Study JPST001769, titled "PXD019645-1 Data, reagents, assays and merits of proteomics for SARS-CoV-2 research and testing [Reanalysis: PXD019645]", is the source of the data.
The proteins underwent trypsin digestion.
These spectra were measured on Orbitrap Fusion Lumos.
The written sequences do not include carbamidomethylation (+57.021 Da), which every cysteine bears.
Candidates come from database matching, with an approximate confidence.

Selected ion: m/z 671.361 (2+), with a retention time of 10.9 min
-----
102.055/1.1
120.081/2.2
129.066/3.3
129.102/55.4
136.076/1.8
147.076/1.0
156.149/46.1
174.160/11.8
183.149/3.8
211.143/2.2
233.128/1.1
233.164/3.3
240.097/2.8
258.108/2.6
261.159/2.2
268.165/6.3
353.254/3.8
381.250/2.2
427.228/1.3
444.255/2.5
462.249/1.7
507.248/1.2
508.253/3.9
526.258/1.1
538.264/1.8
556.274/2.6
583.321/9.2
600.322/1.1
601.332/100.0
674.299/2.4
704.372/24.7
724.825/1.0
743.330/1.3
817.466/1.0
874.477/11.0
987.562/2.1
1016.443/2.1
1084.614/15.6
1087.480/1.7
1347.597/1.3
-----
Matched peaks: y4 at 444.255, y6 +PY at 704.372, y8 +GL at 874.477, y9 +L at 987.562, y10 +P at 1084.614, b2 +EQ at 258.108, y4-NH3 at 427.228, b2-H2O at 240.097, a1 at 102.055, imm(Y) at 136.076
Interpretation: EQPLGLPYPATR
Confidence: 99%
Chemical formula: C61H96N16O18; Explained intensity: 19%; Cleavages seen: 5 of 11; Measured neutral mass: 1340.707 Da; Residues whose order the peaks leave open: E1-Q2, G5-L6, P7-Y8, P9-R12